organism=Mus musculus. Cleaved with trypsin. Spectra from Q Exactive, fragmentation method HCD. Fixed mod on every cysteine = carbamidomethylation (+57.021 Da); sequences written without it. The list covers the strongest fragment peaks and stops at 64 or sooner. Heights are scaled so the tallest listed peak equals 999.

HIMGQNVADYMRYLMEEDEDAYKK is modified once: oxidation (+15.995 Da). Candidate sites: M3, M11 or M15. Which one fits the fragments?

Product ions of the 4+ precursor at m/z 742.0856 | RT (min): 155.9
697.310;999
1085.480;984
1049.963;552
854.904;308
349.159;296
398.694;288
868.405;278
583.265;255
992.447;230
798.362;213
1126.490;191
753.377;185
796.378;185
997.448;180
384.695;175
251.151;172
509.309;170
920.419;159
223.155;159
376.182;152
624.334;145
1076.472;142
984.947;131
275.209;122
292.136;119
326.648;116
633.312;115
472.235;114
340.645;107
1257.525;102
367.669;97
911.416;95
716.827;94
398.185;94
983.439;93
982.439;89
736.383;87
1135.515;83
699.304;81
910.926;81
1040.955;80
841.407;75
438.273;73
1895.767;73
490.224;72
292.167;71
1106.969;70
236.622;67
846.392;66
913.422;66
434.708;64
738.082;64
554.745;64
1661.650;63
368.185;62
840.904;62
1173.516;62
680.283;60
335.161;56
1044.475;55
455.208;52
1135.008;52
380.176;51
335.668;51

Answer: M3 (HIM[Oxidation]GQNVADYMRYLMEEDEDAYKK). b6 at 697.310, y16(2+) at 1049.963 and y17(2+) at 1085.480: consistent with M3, not with M11. Checked against b6 at 697.310, y16(2+) at 1049.963 and y17(2+) at 1085.480: M3 fits, no fit for M15.

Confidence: very high, 99%
Peak assignments:
223.155,a2
251.151,b2
275.209,y2
292.136,b5(2+)
292.167,internal-YK
340.645,b6-NH3(2+)
349.159,b6(2+)
368.185,y6-H2O(2+)
380.176,b3-H2O
398.185,b3
398.694,b7(2+)
434.708,y7(2+)
438.273,y3
455.208,b4
490.224,y8-H2O(2+)
509.309,y4
554.745,y9-H2O(2+)
583.265,b5
624.334,y5
633.312,b6-CH4SO
680.283,b6-NH3
697.310,b6
716.827,b12(2+)
753.377,y6
796.378,b7
798.362,b13(2+)
846.392,b14-NH3(2+)
854.904,b14(2+)
868.405,y7
910.926,y14(2+)
911.416,b15-H2O(2+)
920.419,b15(2+)
982.439,b9
983.439,y15-H2O(2+)
984.947,b16(2+)
992.447,y15(2+)
997.448,y8
1040.955,b17-NH3(2+)
1049.963,y16(2+)
1076.472,y17-H2O(2+)
1085.480,y17(2+)
1106.969,b18(2+)
1126.490,y9
1135.008,y18(2+)
1135.515,y18(2+) iso1
1257.525,y10